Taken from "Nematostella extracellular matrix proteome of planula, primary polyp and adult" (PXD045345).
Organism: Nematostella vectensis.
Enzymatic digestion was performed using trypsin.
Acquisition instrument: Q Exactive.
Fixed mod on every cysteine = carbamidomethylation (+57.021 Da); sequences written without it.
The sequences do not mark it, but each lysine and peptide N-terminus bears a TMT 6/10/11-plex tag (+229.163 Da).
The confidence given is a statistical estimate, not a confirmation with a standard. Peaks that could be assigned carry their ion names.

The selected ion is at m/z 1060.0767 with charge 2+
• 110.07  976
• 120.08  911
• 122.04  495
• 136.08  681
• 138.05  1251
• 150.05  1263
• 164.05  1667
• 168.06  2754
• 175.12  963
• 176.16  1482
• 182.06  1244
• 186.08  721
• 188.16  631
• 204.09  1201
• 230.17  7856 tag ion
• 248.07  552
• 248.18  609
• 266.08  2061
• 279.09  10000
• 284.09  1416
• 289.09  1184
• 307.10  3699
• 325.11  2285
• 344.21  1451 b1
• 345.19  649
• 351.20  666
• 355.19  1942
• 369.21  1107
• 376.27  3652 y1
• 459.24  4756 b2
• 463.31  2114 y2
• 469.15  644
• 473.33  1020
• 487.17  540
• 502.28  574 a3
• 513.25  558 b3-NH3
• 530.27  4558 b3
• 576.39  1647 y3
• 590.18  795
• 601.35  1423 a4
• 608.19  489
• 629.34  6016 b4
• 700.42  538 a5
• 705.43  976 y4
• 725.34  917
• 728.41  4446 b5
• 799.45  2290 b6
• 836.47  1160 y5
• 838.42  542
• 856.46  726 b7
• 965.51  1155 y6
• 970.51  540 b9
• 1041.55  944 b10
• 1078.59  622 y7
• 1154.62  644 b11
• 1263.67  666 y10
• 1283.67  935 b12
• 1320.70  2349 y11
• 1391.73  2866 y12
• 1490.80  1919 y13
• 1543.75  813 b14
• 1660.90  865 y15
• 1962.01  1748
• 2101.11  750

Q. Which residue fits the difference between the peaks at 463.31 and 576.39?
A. The residue mass of leucine or isoleucine (L/I) is 113.08, which matches the gap of 113.08.

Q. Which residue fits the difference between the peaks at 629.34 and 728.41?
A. Here the gap is 99.07, a match for valine (V) with its residue mass of 99.07.

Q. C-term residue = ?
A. Lysine, i.e. K.

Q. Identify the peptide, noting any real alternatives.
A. NDAVVAGGGAIEMELSK
Match probability: 99%

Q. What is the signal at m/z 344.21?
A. The ion b1 accounts for m/z 344.21: the first residue (N), charge 1+.

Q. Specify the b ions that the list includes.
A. b1, b2, b3, b4, b5, b6, b7, b9, b10, b11, b12 and b14.